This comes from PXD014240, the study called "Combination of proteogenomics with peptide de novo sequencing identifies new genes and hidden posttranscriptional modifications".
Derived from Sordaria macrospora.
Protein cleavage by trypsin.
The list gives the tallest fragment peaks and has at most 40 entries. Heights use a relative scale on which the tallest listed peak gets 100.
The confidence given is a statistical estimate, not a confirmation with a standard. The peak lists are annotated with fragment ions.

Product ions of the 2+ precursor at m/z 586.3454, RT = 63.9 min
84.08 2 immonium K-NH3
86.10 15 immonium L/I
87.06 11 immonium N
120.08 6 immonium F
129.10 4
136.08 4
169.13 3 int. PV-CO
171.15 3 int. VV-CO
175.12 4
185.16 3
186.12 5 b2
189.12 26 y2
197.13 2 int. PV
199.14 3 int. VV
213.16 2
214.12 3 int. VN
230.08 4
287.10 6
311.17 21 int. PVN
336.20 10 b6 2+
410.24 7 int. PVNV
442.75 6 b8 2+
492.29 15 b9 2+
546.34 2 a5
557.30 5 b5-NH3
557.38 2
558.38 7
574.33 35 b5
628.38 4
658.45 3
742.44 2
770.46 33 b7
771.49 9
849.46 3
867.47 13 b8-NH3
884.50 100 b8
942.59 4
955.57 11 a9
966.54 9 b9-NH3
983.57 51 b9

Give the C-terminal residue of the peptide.
That is alanine (A).

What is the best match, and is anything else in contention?
KGFQLPVNVVA, 99%

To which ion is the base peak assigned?
The ion at m/z 884.50 is b8, corresponding to the first 8 residues (KGFQLPVN), charge 1+.

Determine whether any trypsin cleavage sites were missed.
The number of missed sites is 1: after K1.

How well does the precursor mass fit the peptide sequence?
The mass error is +0.1 ppm, as the calculated m/z is 586.3453.